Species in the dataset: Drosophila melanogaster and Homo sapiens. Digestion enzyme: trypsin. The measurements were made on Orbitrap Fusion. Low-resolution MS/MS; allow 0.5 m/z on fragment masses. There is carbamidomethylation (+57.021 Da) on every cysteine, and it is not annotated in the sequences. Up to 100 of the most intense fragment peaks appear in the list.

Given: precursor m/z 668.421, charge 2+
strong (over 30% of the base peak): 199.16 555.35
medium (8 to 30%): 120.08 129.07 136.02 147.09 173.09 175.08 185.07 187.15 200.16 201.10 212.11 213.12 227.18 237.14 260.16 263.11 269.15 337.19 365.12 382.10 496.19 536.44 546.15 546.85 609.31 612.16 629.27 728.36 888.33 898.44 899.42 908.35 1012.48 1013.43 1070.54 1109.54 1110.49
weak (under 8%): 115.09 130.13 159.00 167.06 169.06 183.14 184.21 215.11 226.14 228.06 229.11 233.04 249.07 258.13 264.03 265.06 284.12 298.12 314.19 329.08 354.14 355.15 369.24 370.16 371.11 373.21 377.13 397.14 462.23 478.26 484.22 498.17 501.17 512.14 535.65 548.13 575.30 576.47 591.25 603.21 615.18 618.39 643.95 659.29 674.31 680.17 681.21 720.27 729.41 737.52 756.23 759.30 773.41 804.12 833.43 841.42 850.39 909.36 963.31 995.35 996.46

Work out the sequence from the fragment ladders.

Charge 2+ and m/z 668.421 put the neutral mass of the precursor at 1334.827 Da.

Beginning at water plus a proton (19.018), read the y ions from the C-terminus:
y1 147.09: +128.07 = K/Q
y2 260.16: +113.07 = L/I
y3 373.21: +113.05 = L/I
y4 501.17: +127.96 = K/Q
y5 629.27: +128.10 = K/Q
y6 728.36: +99.09 = V
y7 841.42: +113.06 = L/I
y8 898.44: +57.02 = G
y9 1012.48: +114.04 = N
y10 1109.54: +97.06 = P
Intact peptide (MH+) less the final y ion: 226.29 = a gap consistent with E + P, or L/I + L/I

These steps get as far as [226.29 Da]PNGLV(K/Q)(K/Q)LL(K/Q), leaving the gaps open. Any L could be I.

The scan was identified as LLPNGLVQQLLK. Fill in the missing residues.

226.29: LL, 226.168 by calculation
Peptide mass: 1334.829 Da (calculated).

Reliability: 0.99
Labelled peaks: 555.35: y10++, 199.16: a2, 728.36: y6, 898.44: y8, 129.07: y1-H2O, 1109.54: y10, 629.27: y5, 147.09: y1, 1110.49: y10 iso1, 227.18: b2, 1012.48: y9, 899.42: y8 iso1, 260.16: y2, 1013.43: y9 iso1, 365.12: y6++, 373.21: y3, 501.17: y4, 729.41: y6 iso1, 478.26: b5-NH3, 484.22: y4-NH3, 591.25: b6-NH3, 841.42: y7